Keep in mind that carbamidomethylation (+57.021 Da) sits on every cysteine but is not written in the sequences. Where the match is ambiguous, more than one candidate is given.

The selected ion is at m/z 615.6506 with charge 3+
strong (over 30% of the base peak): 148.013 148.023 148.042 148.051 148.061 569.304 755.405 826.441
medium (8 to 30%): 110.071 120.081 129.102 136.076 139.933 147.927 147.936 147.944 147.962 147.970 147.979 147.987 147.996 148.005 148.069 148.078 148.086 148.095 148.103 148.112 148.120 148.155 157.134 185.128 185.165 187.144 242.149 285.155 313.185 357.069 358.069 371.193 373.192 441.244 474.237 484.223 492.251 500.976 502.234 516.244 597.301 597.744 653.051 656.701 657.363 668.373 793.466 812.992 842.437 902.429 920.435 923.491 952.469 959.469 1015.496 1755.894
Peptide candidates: {"IATSLDGFDVASVQQQR(+10)": "99%"}
Mass error: -0.2 ppm
Cleavages seen: 8 of 16
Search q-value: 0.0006
From protein: Perilipin-3 (PLIN3, O60664)
Protein positions: 214-230
Protein's organism: Homo sapiens
Order not fixed by the main ion series: I1-A2, T3-D9, Q16-R17
Peak labels: y7 at 826.441, y6 at 755.405, y4 at 569.304, b9 at 920.435, y5 at 668.373, y3 at 441.244, b2 at 185.128, imm. F at 120.081, b9-H2O at 902.429, y4++ at 285.155, y2 at 313.185, a2 at 157.134

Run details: Sample from Homo sapiens. Recorded for this sample: strain: Jurkat T cells with heavy-labelled Raji B cells; material: PD-1-OST affinity-purified complexes from cell lysate; extract: Strep-Tactin affinity purification. Proteins were cut into peptides with trypsin. What were the spectra measured on? Orbitrap Fusion Lumos. The software merged each recognised isotope cluster into one peak at charge 1.